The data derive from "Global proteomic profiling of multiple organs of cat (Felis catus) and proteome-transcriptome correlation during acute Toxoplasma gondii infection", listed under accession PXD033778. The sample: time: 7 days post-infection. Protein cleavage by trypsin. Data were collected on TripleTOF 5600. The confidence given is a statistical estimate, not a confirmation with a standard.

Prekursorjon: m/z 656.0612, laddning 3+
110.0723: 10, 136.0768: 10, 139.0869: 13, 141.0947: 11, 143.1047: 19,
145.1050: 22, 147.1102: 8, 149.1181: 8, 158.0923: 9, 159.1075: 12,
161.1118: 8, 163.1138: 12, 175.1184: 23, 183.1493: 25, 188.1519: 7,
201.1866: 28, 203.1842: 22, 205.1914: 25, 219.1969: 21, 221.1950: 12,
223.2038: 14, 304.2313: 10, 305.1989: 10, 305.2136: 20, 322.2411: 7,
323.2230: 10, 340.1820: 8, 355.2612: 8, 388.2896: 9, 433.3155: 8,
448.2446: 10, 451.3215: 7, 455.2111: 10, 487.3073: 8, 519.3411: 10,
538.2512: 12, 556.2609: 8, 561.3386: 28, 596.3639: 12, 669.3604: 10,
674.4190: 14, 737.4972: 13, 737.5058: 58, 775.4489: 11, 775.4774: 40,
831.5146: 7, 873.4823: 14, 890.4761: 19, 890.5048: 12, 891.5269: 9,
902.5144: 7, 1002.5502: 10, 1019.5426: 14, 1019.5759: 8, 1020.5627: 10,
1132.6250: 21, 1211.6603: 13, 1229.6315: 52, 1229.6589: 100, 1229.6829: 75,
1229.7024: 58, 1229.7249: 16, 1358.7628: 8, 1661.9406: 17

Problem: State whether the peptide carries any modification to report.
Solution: Yes, modified as follows: an iTRAQ 8-plex tag on the N-terminus and an iTRAQ 8-plex tag on K1.

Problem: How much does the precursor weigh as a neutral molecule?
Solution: Computed: 1965.162 Da. Method: (m/z − 1.00728) × 3.

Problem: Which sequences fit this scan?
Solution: (itraq8)-K(itraq8)PIEDTLLSSVR
Match confidence: almost certain, 99%

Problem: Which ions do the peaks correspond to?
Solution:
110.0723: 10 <none>, 136.0768: 10 <none>, 139.0869: 13 <none>, 141.0947: 11 <none>, 143.1047: 19 <none>,
145.1050: 22 <none>, 147.1102: 8 <none>, 149.1181: 8 <none>, 158.0923: 9 <y1-NH3+>, 159.1075: 12 <none>,
161.1118: 8 <none>, 163.1138: 12 <none>, 175.1184: 23 <y1+>, 183.1493: 25 <none>, 188.1519: 7 <none>,
201.1866: 28 <none>, 203.1842: 22 <none>, 205.1914: 25 <none>, 219.1969: 21 <none>, 221.1950: 12 <none>,
223.2038: 14 <none>, 304.2313: 10 <none>, 305.1989: 10 <none>, 305.2136: 20 <tag ion>, 322.2411: 7 <none>,
323.2230: 10 <none>, 340.1820: 8 <none>, 355.2612: 8 <none>, 388.2896: 9 <none>, 433.3155: 8 <none>,
448.2446: 10 <y4+>, 451.3215: 7 <none>, 455.2111: 10 <none>, 487.3073: 8 <none>, 519.3411: 10 <none>,
538.2512: 12 <none>, 556.2609: 8 <int(PIEDT)>, 561.3386: 28 <y5+>, 596.3639: 12 <b5++>, 669.3604: 10 <none>,
674.4190: 14 <y6+>, 737.4972: 13 <none>, 737.5058: 58 <b1+>, 775.4489: 11 <none>, 775.4774: 40 <y7+>,
831.5146: 7 <none>, 873.4823: 14 <y8-NH3+>, 890.4761: 19 <none>, 890.5048: 12 <y8+>, 891.5269: 9 <none>,
902.5144: 7 <none>, 1002.5502: 10 <none>, 1019.5426: 14 <y9+>, 1019.5759: 8 <none>, 1020.5627: 10 <none>,
1132.6250: 21 <y10+>, 1211.6603: 13 <y11-H2O+>, 1229.6315: 52 <none>, 1229.6589: 100 <none>, 1229.6829: 75 <y11+>,
1229.7024: 58 <none>, 1229.7249: 16 <none>, 1358.7628: 8 <none>, 1661.9406: 17 <none>

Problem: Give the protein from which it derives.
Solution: Phosducin-like protein 3 (PDCL3, A0ABI7W2U5), residues 215 to 226.